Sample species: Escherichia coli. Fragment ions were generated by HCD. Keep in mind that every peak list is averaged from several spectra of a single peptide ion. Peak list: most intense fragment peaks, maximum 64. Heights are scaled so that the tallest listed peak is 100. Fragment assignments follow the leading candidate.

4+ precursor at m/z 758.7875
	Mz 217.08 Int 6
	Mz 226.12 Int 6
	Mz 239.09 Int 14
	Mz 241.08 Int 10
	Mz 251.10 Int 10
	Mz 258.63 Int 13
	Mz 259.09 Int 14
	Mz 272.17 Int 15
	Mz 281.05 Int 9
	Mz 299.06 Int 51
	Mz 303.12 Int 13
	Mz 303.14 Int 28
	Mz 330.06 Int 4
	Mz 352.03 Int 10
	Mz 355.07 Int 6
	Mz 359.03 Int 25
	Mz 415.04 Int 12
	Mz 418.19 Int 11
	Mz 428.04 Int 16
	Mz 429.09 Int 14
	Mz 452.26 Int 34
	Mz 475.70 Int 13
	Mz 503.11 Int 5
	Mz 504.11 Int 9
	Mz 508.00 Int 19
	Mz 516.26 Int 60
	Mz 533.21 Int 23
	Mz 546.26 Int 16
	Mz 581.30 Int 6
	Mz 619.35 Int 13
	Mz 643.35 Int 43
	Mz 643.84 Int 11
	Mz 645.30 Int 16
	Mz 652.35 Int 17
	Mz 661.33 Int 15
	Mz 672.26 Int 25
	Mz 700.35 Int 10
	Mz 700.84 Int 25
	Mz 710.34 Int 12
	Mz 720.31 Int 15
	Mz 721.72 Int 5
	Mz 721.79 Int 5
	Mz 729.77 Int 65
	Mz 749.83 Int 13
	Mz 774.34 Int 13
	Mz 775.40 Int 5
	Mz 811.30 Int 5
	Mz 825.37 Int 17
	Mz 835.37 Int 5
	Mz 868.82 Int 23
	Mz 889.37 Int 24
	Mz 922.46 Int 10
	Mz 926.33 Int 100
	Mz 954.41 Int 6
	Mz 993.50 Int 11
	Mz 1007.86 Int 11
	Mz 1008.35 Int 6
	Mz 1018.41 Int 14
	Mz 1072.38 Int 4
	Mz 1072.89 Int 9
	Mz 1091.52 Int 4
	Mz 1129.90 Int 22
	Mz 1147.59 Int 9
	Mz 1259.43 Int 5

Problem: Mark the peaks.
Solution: y2 272.17 | y4 516.26 | y4++ 258.63 | y5 645.30 | y6 774.34 | y7 889.37 | y8 1018.41 | b6 835.37 | b6++ 418.19 | b7++ 475.70 | b8++ 533.21 | b10++ 672.26 | b11++ 729.77 | b12++ 811.30 | b13++ 868.82 | b14++ 926.33 | b15++ 1007.86 | b16++ 1072.38 | b17++ 1129.90 | y4-CH4SO 452.26 | y5-CH4SO 581.30 | y6-CH4SO 710.34 | y7-CH4SO 825.37 | y8-CH4SO 954.41 | internal-EE-H2O 241.08 | internal-EE 259.09 | b15++ isotope 1008.35 | b16++ isotope 1072.89

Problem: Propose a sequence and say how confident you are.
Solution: RRYEDDDDYDDYDDYEDEEPM(+15.99)PR [99%]

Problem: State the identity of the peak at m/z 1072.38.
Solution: It is b16++ at m/z 1072.38: the first 16 residues (RRYEDDDDYDDYDDYE), charge 2+.

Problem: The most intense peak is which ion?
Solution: Ion b14++ is the peak at m/z 926.33: the first 14 residues (RRYEDDDDYDDYDD), charge 2+.

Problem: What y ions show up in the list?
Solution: y2, y4, y5, y6, y7 and y8.